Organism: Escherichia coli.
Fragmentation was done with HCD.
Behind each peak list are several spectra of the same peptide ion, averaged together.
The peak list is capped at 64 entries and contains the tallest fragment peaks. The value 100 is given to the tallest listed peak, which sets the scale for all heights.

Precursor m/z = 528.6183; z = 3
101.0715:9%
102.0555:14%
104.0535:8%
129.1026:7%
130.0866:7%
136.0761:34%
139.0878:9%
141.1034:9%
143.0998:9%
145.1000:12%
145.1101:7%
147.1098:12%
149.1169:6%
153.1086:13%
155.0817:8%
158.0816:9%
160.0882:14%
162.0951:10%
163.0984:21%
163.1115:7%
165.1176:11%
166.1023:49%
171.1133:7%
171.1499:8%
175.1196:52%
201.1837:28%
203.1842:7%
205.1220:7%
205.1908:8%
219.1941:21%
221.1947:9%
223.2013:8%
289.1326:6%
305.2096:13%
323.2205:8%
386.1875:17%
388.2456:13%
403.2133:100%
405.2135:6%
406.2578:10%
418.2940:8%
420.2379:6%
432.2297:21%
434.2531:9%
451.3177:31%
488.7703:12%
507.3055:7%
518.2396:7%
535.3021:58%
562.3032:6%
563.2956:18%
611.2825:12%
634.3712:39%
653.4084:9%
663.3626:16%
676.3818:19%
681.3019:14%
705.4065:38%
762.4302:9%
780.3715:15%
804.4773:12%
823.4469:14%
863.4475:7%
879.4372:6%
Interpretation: (itraq8)-TEVAVVYDPMR - confident, 99%
Intensity explained: 45%
Bonds covered: 9 of 10
Protein's organism: Escherichia coli
Residues whose order the peaks leave open: P9-M10
Peak identities: 102.06 [imm E], 104.05 [imm M], 136.08 [imm Y], 171.11 [internal VA], 175.12 [y1], 289.13 [y2-17], 305.21 [tag ion], 386.19 [y3-17], 403.21 [y3], 406.26 [b1], 507.31 [a2], 518.24 [y4], 535.30 [b2], 634.37 [b3], 681.30 [y5], 705.41 [b4], 780.37 [y6], 804.48 [b5], 879.44 [y7]